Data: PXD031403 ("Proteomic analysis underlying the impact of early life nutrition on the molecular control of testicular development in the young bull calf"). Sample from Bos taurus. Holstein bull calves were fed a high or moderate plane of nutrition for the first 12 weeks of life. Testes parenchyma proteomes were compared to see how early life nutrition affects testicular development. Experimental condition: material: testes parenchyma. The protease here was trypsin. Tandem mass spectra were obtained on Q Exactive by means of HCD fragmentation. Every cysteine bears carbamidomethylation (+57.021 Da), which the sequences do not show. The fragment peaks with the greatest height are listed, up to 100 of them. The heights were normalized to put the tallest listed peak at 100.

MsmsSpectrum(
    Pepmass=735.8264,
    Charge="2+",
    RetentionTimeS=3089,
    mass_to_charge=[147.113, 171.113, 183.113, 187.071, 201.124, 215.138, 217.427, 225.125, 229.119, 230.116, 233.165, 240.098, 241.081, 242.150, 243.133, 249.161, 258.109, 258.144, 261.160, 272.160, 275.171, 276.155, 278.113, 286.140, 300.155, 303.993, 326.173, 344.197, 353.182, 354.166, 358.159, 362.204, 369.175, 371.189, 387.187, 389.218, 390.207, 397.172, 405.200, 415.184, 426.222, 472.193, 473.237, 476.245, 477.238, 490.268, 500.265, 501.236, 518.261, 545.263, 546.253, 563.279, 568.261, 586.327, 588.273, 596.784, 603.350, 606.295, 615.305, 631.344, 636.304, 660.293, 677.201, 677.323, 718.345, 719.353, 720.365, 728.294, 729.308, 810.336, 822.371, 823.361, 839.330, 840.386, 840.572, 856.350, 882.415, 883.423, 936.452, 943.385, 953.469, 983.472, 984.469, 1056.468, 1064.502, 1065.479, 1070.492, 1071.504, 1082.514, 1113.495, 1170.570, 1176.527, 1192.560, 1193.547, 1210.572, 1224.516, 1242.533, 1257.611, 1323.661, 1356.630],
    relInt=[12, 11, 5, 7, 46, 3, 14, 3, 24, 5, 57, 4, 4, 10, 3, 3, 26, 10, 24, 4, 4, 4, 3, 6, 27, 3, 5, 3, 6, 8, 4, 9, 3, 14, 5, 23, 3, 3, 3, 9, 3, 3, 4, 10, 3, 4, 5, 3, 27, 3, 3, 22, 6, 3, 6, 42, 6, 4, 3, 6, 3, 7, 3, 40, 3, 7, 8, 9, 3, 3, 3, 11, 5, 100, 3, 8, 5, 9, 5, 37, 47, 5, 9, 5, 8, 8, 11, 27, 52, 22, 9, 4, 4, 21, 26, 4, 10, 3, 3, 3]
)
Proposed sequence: DLEGLSQCYEEK - 99%
Elemental formula: C61H95N15O25S
Monoisotopic mass: 1469.6344 Da
Error: +2.6 ppm
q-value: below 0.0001
Measured neutral mass: 1469.638 Da
Residues the ladder does not order: D1-L2
Annotation:
y1 147.11
a2 201.12
b2 229.12
y2-H2O 258.14
y2 276.16
int. LEG 300.16
b3 358.16
y3-H2O 387.19
b4-H2O 397.17
y3 405.20
b4 415.18
y7++ 472.19
y4 568.26
b6 615.31
y5 728.29
y6-NH3 839.33
y6 856.35
y7 943.39
y8 1056.47
y9 1113.50
y10-H2O 1224.52
y10 1242.53
Likely interfering peptide: FLQEIYNSNSQK (2+, m/z 735.86): b2 261.16, y2 275.17, y3 362.20, b3 389.22, y4 476.25, b4 518.26, y5 563.28, b5 631.34, y6 677.32, y7 840.39, y8 953.47, y9 1082.51, y10 1210.57, y11 1323.66